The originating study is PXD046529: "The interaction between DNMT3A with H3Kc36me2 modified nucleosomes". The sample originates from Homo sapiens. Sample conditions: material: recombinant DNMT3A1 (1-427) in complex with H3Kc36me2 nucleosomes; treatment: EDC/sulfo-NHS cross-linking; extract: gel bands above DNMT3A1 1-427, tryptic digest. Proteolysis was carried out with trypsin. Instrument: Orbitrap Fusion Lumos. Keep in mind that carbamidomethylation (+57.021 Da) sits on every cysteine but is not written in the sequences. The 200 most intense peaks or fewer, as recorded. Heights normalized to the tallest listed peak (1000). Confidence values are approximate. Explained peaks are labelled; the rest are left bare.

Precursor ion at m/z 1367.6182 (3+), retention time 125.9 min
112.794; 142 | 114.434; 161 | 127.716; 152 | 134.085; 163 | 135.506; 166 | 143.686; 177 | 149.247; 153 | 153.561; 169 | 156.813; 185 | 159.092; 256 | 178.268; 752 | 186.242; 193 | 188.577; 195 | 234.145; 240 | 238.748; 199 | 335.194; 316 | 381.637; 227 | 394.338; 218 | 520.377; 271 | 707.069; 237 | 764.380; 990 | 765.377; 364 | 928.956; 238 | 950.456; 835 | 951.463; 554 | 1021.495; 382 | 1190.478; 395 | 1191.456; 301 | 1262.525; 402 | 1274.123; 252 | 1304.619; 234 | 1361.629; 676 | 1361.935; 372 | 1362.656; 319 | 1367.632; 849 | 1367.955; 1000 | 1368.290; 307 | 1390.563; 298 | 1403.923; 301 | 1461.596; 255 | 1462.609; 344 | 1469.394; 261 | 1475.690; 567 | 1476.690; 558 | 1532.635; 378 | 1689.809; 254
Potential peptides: no peptide assigned
Observed mass: 4099.833 Da